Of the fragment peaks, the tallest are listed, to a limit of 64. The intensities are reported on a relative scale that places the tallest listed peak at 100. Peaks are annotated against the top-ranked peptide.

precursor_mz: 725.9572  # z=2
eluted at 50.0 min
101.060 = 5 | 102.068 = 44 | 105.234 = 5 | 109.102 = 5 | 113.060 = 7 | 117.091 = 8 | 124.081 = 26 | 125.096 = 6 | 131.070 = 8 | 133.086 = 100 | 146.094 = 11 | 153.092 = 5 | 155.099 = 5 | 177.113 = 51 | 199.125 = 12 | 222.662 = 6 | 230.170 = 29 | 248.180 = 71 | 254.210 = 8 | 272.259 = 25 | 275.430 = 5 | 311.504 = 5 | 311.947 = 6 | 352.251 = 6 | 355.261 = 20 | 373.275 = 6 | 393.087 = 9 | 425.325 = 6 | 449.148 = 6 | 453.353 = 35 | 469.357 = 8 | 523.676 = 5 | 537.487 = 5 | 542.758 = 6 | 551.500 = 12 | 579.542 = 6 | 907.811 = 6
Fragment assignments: none made
Rank 1: no peptide assigned

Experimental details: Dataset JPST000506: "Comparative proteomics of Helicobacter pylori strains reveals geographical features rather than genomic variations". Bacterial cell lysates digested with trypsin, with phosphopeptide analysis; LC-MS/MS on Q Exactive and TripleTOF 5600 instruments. Recorded for this sample: organism: Helicobacter pylori. Proteins were proteolysed with trypsin.